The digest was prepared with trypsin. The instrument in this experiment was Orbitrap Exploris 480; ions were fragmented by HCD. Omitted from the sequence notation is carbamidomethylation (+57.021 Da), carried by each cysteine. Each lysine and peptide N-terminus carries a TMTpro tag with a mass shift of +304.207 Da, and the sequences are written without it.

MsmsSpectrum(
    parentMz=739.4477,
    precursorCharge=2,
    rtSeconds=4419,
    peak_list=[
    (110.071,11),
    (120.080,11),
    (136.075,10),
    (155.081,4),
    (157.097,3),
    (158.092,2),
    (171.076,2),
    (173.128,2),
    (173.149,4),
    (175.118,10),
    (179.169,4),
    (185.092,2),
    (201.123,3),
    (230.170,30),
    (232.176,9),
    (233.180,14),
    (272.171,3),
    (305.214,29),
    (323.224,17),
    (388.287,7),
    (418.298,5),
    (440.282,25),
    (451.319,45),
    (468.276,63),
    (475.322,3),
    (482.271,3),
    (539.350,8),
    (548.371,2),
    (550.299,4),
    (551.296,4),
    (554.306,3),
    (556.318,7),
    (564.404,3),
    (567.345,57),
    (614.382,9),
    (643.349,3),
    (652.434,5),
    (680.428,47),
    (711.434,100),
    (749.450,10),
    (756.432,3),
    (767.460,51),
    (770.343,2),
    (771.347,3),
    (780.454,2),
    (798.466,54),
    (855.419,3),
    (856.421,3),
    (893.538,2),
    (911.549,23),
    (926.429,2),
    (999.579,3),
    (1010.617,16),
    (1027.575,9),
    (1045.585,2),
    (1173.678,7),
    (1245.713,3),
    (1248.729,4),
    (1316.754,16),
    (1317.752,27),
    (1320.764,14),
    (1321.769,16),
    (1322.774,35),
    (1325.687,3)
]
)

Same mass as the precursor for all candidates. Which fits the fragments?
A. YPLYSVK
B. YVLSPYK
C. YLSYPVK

Candidate B: YVLSPYK. b and y ions that find a matching peak: 4 for A, 11 for B and 4 for C.

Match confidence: 99%
Assignments: 136.075 = Imm-Y | 157.097 = internal SP-CO | 173.128 = internal LS-CO | 185.092 = internal SP | 201.123 = internal LS | 305.214 = cleaved tag | 440.282 = a1 | 451.319 = y1 | 468.276 = b1 | 539.350 = a2 | 567.345 = b2 | 614.382 = y2 | 652.434 = a3 | 680.428 = b3 | 711.434 = y3 | 749.450 = b4-H2O | 767.460 = b4 | 780.454 = y4-H2O | 798.466 = y4 | 893.538 = y5-H2O | 911.549 = y5 | 999.579 = a6 | 1010.617 = y6 | 1027.575 = b6